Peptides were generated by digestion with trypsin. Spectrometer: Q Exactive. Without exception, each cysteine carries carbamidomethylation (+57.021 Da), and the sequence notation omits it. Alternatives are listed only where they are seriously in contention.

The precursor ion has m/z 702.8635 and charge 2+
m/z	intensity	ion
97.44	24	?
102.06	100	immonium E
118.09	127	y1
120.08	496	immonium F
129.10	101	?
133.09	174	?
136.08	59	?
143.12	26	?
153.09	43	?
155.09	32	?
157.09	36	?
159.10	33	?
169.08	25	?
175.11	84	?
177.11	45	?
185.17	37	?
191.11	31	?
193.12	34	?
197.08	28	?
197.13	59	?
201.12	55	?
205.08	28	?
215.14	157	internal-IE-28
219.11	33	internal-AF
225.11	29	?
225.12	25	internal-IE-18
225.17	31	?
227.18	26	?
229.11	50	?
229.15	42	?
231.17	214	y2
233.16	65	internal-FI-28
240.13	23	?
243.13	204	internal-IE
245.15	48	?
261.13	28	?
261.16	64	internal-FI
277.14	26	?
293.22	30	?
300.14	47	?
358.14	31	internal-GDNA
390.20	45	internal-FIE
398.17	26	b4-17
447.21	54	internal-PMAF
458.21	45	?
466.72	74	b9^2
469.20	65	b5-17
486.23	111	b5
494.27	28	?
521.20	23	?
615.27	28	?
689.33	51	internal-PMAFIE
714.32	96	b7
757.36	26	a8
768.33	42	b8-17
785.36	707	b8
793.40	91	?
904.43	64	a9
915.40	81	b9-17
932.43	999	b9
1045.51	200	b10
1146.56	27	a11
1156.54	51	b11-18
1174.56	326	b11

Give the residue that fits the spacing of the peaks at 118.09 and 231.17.
The gap equals 113.08 and corresponds to leucine or isoleucine (L/I), which has a residue mass of 113.08.

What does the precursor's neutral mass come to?
1403.712 Da, where the mass equals 2 times (m/z − 1.00728).

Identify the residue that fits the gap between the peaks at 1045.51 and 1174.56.
gap=129.05; residue=glutamate (E); residue mass=129.04

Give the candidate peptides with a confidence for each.
KGDNAPMAFIELV (almost certain, 99%)

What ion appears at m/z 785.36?
The ion b8 accounts for m/z 785.36: the first 8 residues (KGDNAPMA), charge 1+.